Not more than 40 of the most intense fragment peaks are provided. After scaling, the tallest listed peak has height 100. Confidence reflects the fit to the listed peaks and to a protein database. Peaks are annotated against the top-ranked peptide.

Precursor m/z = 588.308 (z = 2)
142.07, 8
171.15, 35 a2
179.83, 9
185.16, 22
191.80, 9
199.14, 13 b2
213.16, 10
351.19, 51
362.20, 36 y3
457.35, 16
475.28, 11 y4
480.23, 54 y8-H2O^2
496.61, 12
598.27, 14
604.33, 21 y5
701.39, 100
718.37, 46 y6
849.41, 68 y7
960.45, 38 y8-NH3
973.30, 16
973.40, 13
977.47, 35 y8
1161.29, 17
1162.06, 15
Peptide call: VVQMNEINTK, probability 99%
Modified residues: none
Formula: C49H86N14O17S
Monoisotopic mass: 1174.6016 Da
Intensity explained: 53%
Cleavages seen: 6 of 9
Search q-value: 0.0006
Organism: Spironucleus salmonicida
Measured neutral mass: 1174.601 Da

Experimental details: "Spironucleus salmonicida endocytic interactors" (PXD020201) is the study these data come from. The sample material stems from Spironucleus salmonicida. Enzyme used for proteolysis: trypsin. Acquisition instrument: Orbitrap Fusion Lumos.